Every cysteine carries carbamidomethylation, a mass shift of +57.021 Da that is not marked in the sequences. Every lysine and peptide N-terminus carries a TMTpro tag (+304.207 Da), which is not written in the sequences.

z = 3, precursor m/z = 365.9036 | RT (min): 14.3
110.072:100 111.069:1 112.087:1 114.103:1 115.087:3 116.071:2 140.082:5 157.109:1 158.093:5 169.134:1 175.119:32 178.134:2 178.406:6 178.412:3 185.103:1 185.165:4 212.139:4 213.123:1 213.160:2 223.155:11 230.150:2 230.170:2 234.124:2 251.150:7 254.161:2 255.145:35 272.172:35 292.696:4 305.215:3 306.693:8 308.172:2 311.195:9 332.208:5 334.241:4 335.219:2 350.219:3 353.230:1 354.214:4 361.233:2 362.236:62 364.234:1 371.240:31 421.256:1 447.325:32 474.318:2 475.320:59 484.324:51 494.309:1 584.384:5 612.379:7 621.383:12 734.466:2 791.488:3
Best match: GLHIVPR
ID confidence: 0.98
Also possible: none
Modifications: only the fixed ones; Elemental formula: C44[13C]7H87N13[15N]2O11; Monoisotopic mass: 1094.6885 Da; Matched intensity: 90%; Backbone bonds with an ion: 6 of 6; From protein: Chitinase domain-containing protein 1 (CHID1, Q9BWS9); Residues: 143-149; Species: Homo sapiens; Order taken from the database: none
Peak annotations:
110.07 → immonium H
112.09 → immonium R-NH3
157.11 → y1-H2O
158.09 → y1-NH3
175.12 → y1
185.17 → internal IV-CO
213.16 → internal IV
223.16 → internal LH-CO
251.15 → internal LH
254.16 → y2-H2O
255.15 → y2-NH3
272.17 → y2
305.22 → tag ion
306.69 → b3++
311.20 → y5++
334.24 → a1
350.22 → internal HIV
353.23 → y3-H2O
354.21 → y3-NH3
362.24 → b1
364.23 → internal LHI
371.24 → y3
447.33 → a2
475.32 → b2
484.32 → y4
584.38 → a3
612.38 → b3
621.38 → y5
734.47 → y6

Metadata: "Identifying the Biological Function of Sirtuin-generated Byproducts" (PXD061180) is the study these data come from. Sample origin: Homo sapiens. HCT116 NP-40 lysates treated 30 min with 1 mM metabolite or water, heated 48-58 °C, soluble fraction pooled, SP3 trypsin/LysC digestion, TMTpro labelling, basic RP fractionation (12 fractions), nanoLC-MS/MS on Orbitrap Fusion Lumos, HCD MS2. Recorded for this sample: strain: HCT116; material: cell lysate; extract: soluble fraction after 48-58 °C heat gradient; multiplexed treatments: water control, O-acetyl-ADP-ribose, ADP-ribose, nicotinamide, NAD, AMP (1 mM each). Protease for the digest: trypsin. Fragmentation: HCD; instrument: Orbitrap Fusion Lumos.